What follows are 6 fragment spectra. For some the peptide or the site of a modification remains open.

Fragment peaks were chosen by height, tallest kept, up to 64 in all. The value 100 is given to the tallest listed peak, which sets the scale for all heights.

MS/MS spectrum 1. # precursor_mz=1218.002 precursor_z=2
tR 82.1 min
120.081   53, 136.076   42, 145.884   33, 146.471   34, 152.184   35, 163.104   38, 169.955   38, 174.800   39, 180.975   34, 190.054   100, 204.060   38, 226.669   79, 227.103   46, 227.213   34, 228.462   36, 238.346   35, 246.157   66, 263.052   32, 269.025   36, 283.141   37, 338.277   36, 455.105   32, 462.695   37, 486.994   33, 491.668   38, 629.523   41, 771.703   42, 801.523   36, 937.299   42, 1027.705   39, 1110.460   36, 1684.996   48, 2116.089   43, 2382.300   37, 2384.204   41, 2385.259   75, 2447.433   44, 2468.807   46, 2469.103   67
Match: [+42.0106]-M[+15.9949]EDFNM[+15.9949]ESDSFEDFWK[+304.2071]
Confidence: 0.25
Measured neutral mass: 2433.989 Da
Explained peaks:
120.081   53 imm F, 136.076   42 ?, 145.884   33 ?, 146.471   34 ?, 152.184   35 ?, 163.104   38 ?, 169.955   38 ?, 174.800   39 ?, 180.975   34 ?, 190.054   100 b1, 204.060   38 ?, 226.669   79 ?, 227.103   46 ?, 227.213   34 ?, 228.462   36 ?, 238.346   35 ?, 246.157   66 ?, 263.052   32 ?, 269.025   36 ?, 283.141   37 ?, 338.277   36 ?, 455.105   32 ?, 462.695   37 ?, 486.994   33 ?, 491.668   38 ?, 629.523   41 ?, 771.703   42 ?, 801.523   36 ?, 937.299   42 ?, 1027.705   39 ?, 1110.460   36 ?, 1684.996   48 ?, 2116.089   43 ?, 2382.300   37 ?, 2384.204   41 ?, 2385.259   75 ?, 2447.433   44 ?, 2468.807   46 ?, 2469.103   67 ?

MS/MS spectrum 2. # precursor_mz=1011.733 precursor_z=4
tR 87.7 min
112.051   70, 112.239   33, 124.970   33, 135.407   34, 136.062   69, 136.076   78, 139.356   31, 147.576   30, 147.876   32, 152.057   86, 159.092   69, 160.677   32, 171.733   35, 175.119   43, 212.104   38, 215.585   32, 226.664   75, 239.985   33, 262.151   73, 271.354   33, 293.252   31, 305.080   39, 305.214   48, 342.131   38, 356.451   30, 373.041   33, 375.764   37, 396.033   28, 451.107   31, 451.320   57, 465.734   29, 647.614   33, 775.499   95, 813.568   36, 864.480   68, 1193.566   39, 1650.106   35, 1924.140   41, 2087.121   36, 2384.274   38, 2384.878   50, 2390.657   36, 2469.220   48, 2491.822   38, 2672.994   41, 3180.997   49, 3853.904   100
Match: unassigned
Measured neutral mass: 4042.903 Da

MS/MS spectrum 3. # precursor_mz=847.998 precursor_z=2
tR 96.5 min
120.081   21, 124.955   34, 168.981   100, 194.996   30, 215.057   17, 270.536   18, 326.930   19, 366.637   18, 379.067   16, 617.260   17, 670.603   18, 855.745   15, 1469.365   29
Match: no peptide assigned
Measured neutral mass: 1693.981 Da

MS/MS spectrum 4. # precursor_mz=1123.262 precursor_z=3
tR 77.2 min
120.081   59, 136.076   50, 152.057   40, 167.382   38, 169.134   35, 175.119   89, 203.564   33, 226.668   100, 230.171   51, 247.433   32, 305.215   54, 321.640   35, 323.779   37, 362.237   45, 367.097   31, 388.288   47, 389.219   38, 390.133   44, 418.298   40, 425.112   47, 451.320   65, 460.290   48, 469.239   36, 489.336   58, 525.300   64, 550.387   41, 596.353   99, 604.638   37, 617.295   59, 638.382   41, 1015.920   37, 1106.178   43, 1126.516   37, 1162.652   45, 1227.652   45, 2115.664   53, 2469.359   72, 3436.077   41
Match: none found
Measured neutral mass: 3366.764 Da

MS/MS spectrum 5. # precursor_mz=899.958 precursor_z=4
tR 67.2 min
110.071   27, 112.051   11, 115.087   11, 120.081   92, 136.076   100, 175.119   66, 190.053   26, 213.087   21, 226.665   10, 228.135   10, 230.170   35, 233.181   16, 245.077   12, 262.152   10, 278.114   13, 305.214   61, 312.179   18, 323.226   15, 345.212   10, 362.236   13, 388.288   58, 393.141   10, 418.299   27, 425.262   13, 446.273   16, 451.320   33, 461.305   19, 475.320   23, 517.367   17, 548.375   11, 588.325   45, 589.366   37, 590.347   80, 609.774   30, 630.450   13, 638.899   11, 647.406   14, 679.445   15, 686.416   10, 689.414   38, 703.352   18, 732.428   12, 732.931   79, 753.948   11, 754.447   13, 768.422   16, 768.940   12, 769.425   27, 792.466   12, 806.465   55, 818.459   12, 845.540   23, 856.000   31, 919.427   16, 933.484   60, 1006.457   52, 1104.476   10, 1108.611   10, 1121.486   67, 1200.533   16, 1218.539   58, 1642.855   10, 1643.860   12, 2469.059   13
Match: [+304.2071]-GLDVEDVK[+304.2071]FVINYDYPNSSEDYIHR isolated at M+1
Confidence: 0.90
Intensity explained: 57%
Measured neutral mass: 3595.803 Da (M+1 peak)
Explained peaks:
110.071   27 imm H, 112.051   11 ?, 115.087   11 ?, 120.081   92 imm F, 136.076   100 imm Y, 175.119   66 y1, 190.053   26 ?, 213.087   21 ?, 226.665   10 ?, 228.135   10 int IN, 230.170   35 ?, 233.181   16 ?, 245.077   12 int ED, 262.152   10 ?, 278.114   13 int NY, 305.214   61 intact tag, 312.179   18 y2, 323.226   15 ?, 345.212   10 ?, 362.236   13 b1, 388.288   58 ?, 393.141   10 int NYD, 418.299   27 ?, 425.262   13 y3, 446.273   16 ?, 451.320   33 ?, 461.305   19 ?, 475.320   23 b2, 517.367   17 ?, 548.375   11 ?, 588.325   45 y4, 589.366   37 ?, 590.347   80 b3, 609.774   30 ?, 630.450   13 ?, 638.899   11 ?, 647.406   14 int DVK[+304.2071], 679.445   15 int VK[+304.2071]F, 686.416   10 ?, 689.414   38 b4, 703.352   18 y5, 732.428   12 ?, 732.931   79 b8^2+, 753.948   11 ?, 754.447   13 ?, 768.422   16 ?, 768.940   12 ?, 769.425   27 ?, 792.466   12 ?, 806.465   55 b9^2+, 818.459   12 b5, 845.540   23 ?, 856.000   31 b10^2+, 919.427   16 y7, 933.484   60 b6, 1006.457   52 y8, 1104.476   10 ?, 1108.611   10 b14^2+, 1121.486   67 ?, 1200.533   16 y10-NH3, 1218.539   58 ?, 1642.855   10 ?, 1643.860   12 ?, 2469.059   13 ?

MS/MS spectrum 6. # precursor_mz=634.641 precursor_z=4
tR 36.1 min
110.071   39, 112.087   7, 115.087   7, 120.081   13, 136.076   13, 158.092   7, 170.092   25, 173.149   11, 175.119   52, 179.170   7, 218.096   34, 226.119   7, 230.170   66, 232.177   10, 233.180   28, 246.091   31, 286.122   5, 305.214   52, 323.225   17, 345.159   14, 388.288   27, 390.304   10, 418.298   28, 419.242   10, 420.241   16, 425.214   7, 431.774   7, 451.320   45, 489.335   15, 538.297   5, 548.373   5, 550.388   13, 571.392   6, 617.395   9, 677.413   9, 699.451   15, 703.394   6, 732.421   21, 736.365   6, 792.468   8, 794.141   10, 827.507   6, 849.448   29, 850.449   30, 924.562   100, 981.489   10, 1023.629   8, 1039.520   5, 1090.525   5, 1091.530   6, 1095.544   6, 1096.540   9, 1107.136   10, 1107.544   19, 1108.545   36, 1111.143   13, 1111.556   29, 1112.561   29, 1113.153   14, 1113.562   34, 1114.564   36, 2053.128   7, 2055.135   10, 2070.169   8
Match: [+304.2071]-LAQDK[+304.2071]EEMK[+304.2071]VK[+304.2071]
Confidence: 0.85
Intensity explained: 18%
Protein match: Golgin subfamily A member 2 (GOLGA2, Q08379)
Measured neutral mass: 2534.535 Da
Explained peaks:
110.071   39 ?, 112.087   7 ?, 115.087   7 ?, 120.081   13 ?, 136.076   13 ?, 158.092   7 ?, 170.092   25 ?, 173.149   11 ?, 175.119   52 ?, 179.170   7 ?, 218.096   34 ?, 226.119   7 ?, 230.170   66 ?, 232.177   10 ?, 233.180   28 ?, 246.091   31 ?, 286.122   5 ?, 305.214   52 intact tag, 323.225   17 ?, 345.159   14 ?, 388.288   27 ?, 390.304   10 a1, 418.298   28 b1, 419.242   10 ?, 420.241   16 ?, 425.214   7 ?, 431.774   7 ?, 451.320   45 y1, 489.335   15 b2, 538.297   5 ?, 548.373   5 ?, 550.388   13 y2, 571.392   6 ?, 617.395   9 b3, 677.413   9 y6-H2O^2+, 699.451   15 ?, 703.394   6 b7-NH3^2+, 732.421   21 b4, 736.365   6 ?, 792.468   8 ?, 794.141   10 ?, 827.507   6 ?, 849.448   29 ?, 850.449   30 ?, 924.562   100 ?, 981.489   10 ?, 1023.629   8 ?, 1039.520   5 ?, 1090.525   5 ?, 1091.530   6 ?, 1095.544   6 ?, 1096.540   9 ?, 1107.136   10 ?, 1107.544   19 ?, 1108.545   36 ?, 1111.143   13 ?, 1111.556   29 ?, 1112.561   29 ?, 1113.153   14 ?, 1113.562   34 ?, 1114.564   36 ?, 2053.128   7 ?, 2055.135   10 ?, 2070.169   8 ?

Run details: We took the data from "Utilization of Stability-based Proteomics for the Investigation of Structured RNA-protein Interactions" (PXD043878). The material is from Homo sapiens. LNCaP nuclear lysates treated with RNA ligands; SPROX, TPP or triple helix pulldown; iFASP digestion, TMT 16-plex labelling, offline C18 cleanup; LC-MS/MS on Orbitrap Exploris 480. Sample conditions: strain: LNCaP; material: nuclear lysate. The protease used was trypsin. The peptide ions were fragmented by HCD; the mass spectrometer was Orbitrap Exploris 480.